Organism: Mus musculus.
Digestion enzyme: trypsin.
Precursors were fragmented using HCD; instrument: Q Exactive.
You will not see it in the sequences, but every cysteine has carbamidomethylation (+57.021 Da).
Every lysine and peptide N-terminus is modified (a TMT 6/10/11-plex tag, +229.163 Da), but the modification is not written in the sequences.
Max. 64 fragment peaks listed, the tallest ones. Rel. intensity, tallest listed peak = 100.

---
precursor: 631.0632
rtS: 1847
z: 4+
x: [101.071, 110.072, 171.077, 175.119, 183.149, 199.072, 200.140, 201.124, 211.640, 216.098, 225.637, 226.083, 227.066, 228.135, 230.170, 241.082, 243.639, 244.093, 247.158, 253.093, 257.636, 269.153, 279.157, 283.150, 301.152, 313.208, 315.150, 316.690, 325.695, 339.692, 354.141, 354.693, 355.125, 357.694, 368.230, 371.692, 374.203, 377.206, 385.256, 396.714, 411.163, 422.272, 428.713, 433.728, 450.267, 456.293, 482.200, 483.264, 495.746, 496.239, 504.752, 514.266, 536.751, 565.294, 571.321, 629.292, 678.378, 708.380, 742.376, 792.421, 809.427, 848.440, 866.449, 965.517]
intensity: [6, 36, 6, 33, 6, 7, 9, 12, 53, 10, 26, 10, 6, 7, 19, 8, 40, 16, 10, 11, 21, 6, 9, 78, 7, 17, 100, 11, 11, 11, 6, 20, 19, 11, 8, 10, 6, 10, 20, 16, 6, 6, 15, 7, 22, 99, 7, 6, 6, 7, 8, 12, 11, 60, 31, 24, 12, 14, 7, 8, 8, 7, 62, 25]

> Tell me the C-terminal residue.
R (arginine).

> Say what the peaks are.
  101.07 imm Q
  110.07 imm H
  175.12 y1
  200.14 LN-28 internal
  216.10 NT internal
  228.14 LN internal
  230.17 whole tag
  244.09 DQ internal
  253.09 HD internal
  257.64 b2^2
  315.15 b3^2
  354.14 THD internal
  354.69 y6^2
  368.23 y3-17
  371.69 b4^2
  377.21 b1
  385.26 y3
  411.16 GTHD internal
  428.71 b5^2
  433.73 y8^2
  450.27 b2-64
  456.29 y4
  483.26 y9^2
  514.27 b2
  536.75 b7^2
  565.29 b3-64
  571.32 y5
  629.29 b3
  678.38 b4-64
  708.38 y6
  742.38 b4
  792.42 b5-64
  809.43 y7
  848.44 y8-18
  866.45 y8
  965.52 y9

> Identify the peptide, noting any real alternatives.
M[Oxidation]HDLNTDQENLVGTHDAPIR, secure, 99%

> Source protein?
Mitotic checkpoint protein BUB3 (Bub3, Q9WVA3), residues 81 to 100.

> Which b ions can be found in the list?
b1, b2, b3, b4, b5 and b7.